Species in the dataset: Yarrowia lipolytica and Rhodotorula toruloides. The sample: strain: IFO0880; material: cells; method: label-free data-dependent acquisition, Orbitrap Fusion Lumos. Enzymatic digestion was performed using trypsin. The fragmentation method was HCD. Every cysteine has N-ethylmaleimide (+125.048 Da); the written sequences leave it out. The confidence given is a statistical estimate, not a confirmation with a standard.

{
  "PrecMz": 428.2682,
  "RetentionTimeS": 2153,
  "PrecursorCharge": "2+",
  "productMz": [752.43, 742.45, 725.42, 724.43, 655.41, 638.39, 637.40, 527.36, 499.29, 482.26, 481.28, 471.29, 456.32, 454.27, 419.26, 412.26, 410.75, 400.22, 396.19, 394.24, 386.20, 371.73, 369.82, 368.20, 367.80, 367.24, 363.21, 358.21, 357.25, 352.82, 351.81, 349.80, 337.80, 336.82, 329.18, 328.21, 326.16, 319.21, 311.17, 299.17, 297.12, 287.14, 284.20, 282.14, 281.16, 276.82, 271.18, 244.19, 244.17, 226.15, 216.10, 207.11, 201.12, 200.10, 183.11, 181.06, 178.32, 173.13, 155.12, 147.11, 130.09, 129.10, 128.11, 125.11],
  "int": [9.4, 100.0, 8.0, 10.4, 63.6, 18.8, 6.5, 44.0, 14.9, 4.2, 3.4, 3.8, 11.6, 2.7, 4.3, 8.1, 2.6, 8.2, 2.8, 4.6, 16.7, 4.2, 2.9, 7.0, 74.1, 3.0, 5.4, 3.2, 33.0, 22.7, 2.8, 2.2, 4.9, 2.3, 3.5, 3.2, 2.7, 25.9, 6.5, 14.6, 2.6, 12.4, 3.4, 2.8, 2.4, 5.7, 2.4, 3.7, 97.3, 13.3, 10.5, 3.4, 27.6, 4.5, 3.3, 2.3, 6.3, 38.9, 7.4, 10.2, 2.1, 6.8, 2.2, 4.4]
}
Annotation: 129.10 = y1-H2O, 130.09 = y1-NH3, 147.11 = y1, 173.13 = a2, 183.11 = b2-H2O, 200.10 = int QA, 201.12 = b2, 216.10 = int SQ, 226.15 = y2-H2O, 244.17 = y2, 284.20 = int AVL, 287.14 = int SQA, 299.17 = int QAV, 311.17 = b3-H2O, 328.21 = y6++, 329.18 = b3, 357.25 = y3, 363.21 = y7-NH3++, 371.73 = y7++, 386.20 = int SQAV, 400.22 = b4, 412.26 = int QAVL, 419.26 = p-H2O++, 456.32 = y4, 471.29 = a5, 481.28 = b5-H2O, 482.26 = b5-NH3, 499.29 = b5, 527.36 = y5, 638.39 = y6-NH3, 655.41 = y6, 724.43 = y7-H2O, 725.42 = y7-NH3, 742.45 = y7
Rank 1: LSQAVLPK [very strong]
PTMs: none
Monoisotopic mass: 854.5226 Da
Precursor mass error: -0.8 ppm
Cleavages seen: 7 of 7
Observed mass: 854.522 Da